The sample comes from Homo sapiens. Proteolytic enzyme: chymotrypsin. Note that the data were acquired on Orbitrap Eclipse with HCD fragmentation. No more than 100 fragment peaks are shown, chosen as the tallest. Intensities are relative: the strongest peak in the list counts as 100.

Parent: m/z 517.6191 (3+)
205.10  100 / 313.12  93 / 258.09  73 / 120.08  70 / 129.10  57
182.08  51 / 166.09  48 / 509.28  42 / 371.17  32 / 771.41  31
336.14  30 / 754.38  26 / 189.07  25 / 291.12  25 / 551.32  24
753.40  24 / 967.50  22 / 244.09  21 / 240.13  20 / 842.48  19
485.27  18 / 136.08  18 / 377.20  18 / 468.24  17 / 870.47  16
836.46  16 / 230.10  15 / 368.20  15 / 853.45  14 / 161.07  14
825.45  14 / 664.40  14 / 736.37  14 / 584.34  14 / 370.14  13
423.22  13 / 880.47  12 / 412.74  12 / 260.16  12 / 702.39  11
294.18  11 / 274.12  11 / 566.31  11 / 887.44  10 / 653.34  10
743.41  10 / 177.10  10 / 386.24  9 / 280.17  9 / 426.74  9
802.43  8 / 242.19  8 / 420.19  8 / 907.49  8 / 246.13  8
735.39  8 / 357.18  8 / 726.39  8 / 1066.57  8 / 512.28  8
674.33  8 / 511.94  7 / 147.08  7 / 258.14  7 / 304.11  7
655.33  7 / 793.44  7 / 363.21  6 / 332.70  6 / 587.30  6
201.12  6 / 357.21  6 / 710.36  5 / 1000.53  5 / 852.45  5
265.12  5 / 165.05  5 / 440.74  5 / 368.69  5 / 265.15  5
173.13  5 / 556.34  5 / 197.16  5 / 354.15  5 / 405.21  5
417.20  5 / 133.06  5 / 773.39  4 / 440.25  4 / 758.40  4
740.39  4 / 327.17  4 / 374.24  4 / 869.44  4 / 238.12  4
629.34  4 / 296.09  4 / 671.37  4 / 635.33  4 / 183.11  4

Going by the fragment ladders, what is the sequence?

The precursor appears at m/z 517.6191 with charge 3+; its neutral mass is 1549.835 Da.

The y series goes from the C-terminus, and its starting value is water plus a proton (19.018):
y1 166.09: +147.07 = F
y2 294.18: +128.09 = K
y3 423.22: +129.04 = E
y4 551.32: +128.10 = K
y5 664.40: +113.08 = L/I
y6 793.44: +129.04 = E
y7 880.47: +87.03 = S
y8 967.50: +87.03 = S
y9 1066.57: +99.07 = V
From the final y ion to the whole peptide (MH+): 484.27 = an open gap

Start at 1.007 (a proton) and follow the b series from the N-terminus:
b2 242.19: +241.18 = possibly K + L/I (order not shown)
b3 357.21: +115.02 = D
b4 485.27: +128.06 = Q
b5 584.34: +99.07 = V
b6 671.37: +87.03 = S
b7 758.40: +87.03 = S
b8 887.44: +129.04 = E
b9 1000.53: +113.09 = L/I

Together the steps give (241.18 Da)DQVSSELKEKF, with each open stretch written as its mass. Read L as L or I.

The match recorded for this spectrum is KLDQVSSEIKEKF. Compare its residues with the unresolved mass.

241.18: KL, 241.179 by calculation
Calculated mass 1549.835 Da; observed 1549.835 Da.

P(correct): 99%
Identified fragments:
166.09  y1+
294.18  y2+
423.22  y3+
551.32  y4+
664.40  y5+
332.70  y5++
793.44  y6+
880.47  y7+
440.74  y7++
967.50  y8+
1066.57  y9+
655.33  y11++
242.19  b2+
357.21  b3+
485.27  b4+
584.34  b5+
671.37  b6+
758.40  b7+
887.44  b8+
1000.53  b9+
629.34  b11++
405.21  y3-H2O+
468.24  b4-NH3+
740.39  b7-H2O+
869.44  b8-H2O+
556.34  a5+
511.94  prec-NH3+++
304.11  internal SSE
357.18  internal LDQ
386.24  internal KEK
417.20  internal SSEI
120.08  imm. F
512.28  prec-NH3+++ isotope